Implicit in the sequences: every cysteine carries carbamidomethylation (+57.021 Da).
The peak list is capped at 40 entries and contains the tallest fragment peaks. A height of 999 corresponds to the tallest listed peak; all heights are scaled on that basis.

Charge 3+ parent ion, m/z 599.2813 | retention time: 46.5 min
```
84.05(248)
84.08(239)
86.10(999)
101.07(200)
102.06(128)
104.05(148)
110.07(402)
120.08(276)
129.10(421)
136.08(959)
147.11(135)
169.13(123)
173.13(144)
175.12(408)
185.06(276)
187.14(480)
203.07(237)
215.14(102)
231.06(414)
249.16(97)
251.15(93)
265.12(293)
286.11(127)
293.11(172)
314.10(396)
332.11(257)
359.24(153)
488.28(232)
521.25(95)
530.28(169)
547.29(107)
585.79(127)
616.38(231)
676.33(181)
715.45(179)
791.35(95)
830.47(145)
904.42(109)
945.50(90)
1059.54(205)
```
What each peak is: 175.12 (y1), 359.24 (y3), 488.28 (y4), 616.38 (y5), 715.45 (y6), 830.47 (y7), 945.50 (y8), 1059.54 (y9), 530.28 (y9^2), 676.33 (y11^2), 231.06 (b2), 332.11 (b3), 585.79 (y10-H2O^2), 314.10 (b3-H2O), 203.07 (a2), 187.14 (int(TI-CO)), 215.14 (int(TI)), 265.12 (int(YE-CO)), 293.11 (int(YE)), 84.05 (immonium E-H2O), 84.08 (immonium K-NH3), 86.10 (immonium L/I), 102.06 (immonium E), 136.08 (immonium Y)
Match: DDTIYENDDVKEAIR - firm, 99%
PTMs: none; Elemental formula: C75H118N20O31; Monoisotopic mass: 1794.8272 Da; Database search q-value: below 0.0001; Protein match: Cytochrome b-c1 complex subunit 7 (UQCRB, A0ABI7YQP3); Protein positions: 35-49; Neutral mass: 1794.822 Da; Residues the ladder does not order: Y5-E6, A13-I14

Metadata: Organism: Felis catus. Recorded for this sample: material: brain tissue; health: healthy. Digestion of the proteins employed trypsin. Mass spectrometer Q Exactive HF, fragmentation HCD.